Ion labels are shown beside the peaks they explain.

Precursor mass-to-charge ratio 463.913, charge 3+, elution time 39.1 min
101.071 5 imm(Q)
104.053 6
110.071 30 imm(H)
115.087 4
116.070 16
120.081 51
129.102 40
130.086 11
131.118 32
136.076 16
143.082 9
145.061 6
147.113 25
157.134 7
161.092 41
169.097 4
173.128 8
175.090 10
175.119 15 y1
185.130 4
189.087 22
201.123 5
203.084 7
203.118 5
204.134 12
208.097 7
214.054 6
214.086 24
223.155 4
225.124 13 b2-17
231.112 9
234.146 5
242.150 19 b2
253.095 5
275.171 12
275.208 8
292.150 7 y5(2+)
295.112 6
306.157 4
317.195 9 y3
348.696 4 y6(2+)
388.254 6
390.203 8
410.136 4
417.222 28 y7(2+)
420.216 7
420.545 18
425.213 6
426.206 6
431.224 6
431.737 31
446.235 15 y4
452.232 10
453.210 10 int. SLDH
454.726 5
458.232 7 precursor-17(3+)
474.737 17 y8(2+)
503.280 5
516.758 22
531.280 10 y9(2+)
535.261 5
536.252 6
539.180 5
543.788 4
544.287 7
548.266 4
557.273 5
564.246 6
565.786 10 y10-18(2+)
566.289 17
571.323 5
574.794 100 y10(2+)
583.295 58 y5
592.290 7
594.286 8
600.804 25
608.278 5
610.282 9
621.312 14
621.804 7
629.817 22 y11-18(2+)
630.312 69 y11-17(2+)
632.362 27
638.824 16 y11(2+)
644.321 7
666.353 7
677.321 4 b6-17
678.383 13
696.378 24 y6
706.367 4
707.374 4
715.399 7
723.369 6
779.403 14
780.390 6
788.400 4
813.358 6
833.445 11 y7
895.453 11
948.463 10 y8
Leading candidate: IQSLDHIHEAAR (99%)
Chemical formula: C59H96N20O19
Calculated mass: 1388.7161 Da
Explained intensity: 39%
Cleavages seen: 10 of 11
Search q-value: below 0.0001
Precursor neutral mass: 1388.717 Da
Order not fixed by the main ion series: none

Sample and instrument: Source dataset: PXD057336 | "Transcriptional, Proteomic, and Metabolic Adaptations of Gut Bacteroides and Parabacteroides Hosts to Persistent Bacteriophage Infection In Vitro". Protease for the digest: trypsin. Spectra were recorded on Orbitrap Exploris 480 using HCD fragmentation.